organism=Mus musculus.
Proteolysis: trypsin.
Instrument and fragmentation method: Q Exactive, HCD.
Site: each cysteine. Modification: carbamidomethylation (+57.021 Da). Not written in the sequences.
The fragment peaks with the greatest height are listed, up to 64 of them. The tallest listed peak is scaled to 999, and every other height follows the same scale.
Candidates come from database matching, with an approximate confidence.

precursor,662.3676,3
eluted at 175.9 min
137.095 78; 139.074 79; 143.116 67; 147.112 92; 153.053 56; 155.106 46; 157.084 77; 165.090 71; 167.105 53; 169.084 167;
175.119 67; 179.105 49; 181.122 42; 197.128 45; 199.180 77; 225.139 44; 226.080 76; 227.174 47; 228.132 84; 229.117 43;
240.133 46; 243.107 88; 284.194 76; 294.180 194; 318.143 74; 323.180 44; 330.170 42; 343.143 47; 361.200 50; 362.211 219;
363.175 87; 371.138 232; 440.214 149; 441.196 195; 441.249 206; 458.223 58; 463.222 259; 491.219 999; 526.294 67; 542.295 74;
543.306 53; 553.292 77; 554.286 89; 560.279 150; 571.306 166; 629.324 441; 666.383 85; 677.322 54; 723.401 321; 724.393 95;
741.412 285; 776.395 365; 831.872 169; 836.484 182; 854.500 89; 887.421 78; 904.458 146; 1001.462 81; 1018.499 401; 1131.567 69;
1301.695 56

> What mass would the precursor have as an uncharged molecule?
By the relation M = (m/z − 1.00728) × 3, M is 1984.081 Da.

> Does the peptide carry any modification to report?
No, nothing to report.

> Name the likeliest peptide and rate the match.
#1 QTLDLLGLINQFSTFFK	90%

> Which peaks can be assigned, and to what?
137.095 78 [?]; 139.074 79 [?]; 143.116 67 [?]; 147.112 92 [y1]; 153.053 56 [?]; 155.106 46 [?]; 157.084 77 [?]; 165.090 71 [?]; 167.105 53 [?]; 169.084 167 [?];
175.119 67 [?]; 179.105 49 [?]; 181.122 42 [?]; 197.128 45 [?]; 199.180 77 [int(LL-CO)]; 225.139 44 [?]; 226.080 76 [?]; 227.174 47 [int(LL)]; 228.132 84 [int(IN)]; 229.117 43 [int(LD)];
240.133 46 [?]; 243.107 88 [int(NQ)]; 284.194 76 [int(LLG)]; 294.180 194 [y2]; 318.143 74 [?]; 323.180 44 [?]; 330.170 42 [?]; 343.143 47 [?]; 361.200 50 [?]; 362.211 219 [?];
363.175 87 [?]; 371.138 232 [?]; 440.214 149 [b4-H2O]; 441.196 195 [b4-NH3]; 441.249 206 [y3]; 458.223 58 [b4]; 463.222 259 [?]; 491.219 999 [?]; 526.294 67 [?]; 542.295 74 [y4];
543.306 53 [?]; 553.292 77 [b5-H2O]; 554.286 89 [b5-NH3]; 560.279 150 [?]; 571.306 166 [b5]; 629.324 441 [y5]; 666.383 85 [b6-H2O]; 677.322 54 [?]; 723.401 321 [b7-H2O]; 724.393 95 [b7-NH3];
741.412 285 [b7]; 776.395 365 [y6]; 831.872 169 [?]; 836.484 182 [b8-H2O]; 854.500 89 [b8]; 887.421 78 [y7-NH3]; 904.458 146 [y7]; 1001.462 81 [y8-NH3]; 1018.499 401 [y8]; 1131.567 69 [y9];
1301.695 56 [y11]

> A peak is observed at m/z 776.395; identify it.
The ion at m/z 776.395 is y6, corresponding to the last 6 residues (FSTFFK), charge 1+.